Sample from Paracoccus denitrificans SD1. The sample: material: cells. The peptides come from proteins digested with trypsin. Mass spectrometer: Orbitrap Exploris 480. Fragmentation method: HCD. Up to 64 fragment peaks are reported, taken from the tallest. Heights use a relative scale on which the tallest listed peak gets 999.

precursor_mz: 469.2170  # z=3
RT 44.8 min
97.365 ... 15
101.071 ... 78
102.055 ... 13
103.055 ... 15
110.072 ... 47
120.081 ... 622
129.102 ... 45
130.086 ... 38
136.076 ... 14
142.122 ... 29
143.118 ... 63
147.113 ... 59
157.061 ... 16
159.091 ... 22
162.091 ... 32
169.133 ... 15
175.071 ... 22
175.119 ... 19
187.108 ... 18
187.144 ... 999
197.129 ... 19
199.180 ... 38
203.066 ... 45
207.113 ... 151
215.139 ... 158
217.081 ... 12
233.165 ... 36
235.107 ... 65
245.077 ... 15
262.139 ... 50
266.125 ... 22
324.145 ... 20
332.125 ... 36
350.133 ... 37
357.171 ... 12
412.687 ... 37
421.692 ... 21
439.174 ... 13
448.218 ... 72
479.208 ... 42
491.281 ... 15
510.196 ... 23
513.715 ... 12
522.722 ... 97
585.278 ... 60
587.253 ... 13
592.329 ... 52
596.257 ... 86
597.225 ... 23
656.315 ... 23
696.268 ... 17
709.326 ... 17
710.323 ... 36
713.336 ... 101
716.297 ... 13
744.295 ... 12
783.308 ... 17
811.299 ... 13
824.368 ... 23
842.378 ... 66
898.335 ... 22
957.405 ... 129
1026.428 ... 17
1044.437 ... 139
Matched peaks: 102.06 immonium E, 110.07 immonium H, 120.08 immonium F, 129.10 y1-H2O+, 130.09 y1-NH3+, 147.11 y1+, 159.09 immonium W, 175.07 internal SD-CO, 187.14 a2+, 197.13 b2-H2O+, 203.07 internal SD, 207.11 internal FS-CO, 215.14 b2+, 217.08 internal DE-CO, 235.11 internal FS, 245.08 internal DE, 262.14 y2+, 266.13 internal GAH, 324.15 internal HW, 332.13 internal FSD-H2O, 350.13 internal FSD, 357.17 y6++, 412.69 y7-H2O++, 421.69 y7++, 439.17 internal HWD, 448.22 y3+, 479.21 y8++, 513.72 y9-H2O++, 522.72 y9++, 585.28 y4+, 587.25 y10-H2O++, 596.26 y10++, 656.32 y5+, 713.34 y6+, 824.37 y7-H2O+, 842.38 y7+, 957.41 y8+, 1026.43 y9-H2O+, 1044.44 y9+
Shortlist: {"TLFSDEGAHWDK": 0.99}
PTMs: none
Formula: C63H88N16O21
Bond coverage: 10 of 11
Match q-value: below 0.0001
Precursor neutral mass: 1404.629 Da
Residues whose order the peaks leave open: T1-L2